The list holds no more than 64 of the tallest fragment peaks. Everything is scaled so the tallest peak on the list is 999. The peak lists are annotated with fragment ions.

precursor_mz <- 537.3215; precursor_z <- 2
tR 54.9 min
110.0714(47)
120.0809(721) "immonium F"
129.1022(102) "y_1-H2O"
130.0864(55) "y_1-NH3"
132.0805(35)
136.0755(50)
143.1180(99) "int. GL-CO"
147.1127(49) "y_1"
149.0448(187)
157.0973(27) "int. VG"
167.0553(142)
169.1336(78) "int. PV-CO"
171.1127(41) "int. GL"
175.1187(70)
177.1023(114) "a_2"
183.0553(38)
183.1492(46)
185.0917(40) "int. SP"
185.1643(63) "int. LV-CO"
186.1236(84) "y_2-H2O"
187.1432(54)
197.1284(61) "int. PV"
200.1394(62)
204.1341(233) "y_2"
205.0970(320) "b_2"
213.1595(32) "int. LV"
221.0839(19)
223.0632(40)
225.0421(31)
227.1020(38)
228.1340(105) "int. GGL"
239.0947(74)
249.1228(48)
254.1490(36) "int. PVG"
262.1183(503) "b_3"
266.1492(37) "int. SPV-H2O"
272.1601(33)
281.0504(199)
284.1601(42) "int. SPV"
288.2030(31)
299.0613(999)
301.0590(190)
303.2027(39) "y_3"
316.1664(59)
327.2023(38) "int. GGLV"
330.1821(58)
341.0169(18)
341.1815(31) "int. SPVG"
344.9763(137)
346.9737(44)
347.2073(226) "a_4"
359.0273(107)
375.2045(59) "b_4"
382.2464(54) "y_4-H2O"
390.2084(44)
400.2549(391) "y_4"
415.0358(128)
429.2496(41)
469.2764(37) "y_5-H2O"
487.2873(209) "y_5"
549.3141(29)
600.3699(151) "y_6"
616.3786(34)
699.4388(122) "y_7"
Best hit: FGGLVLSPVGK
Assignment confidence: high, 99%
Not ruled out: -
Modified residues: none; Elemental formula: C51H84N12O13; Mass error: +0.3 ppm; Protein: 18S rRNA aminocarboxypropyltransferase (TSR3, Q9UJK0); Protein's organism: Homo sapiens; Order not fixed by the main ion series: F1-G2

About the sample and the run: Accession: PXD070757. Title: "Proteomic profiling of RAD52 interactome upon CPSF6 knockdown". Organism of origin: Homo sapiens. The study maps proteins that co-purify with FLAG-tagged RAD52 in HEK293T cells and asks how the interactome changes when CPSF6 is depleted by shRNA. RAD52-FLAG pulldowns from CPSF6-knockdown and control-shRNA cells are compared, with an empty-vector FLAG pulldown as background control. Sample details: strain: HEK293T; material: cells; treatment: RAD52-FLAG bait; extract: anti-FLAG immunoprecipitation. Digestion protease: trypsin. Instrument: Q Exactive (fragmentation by HCD).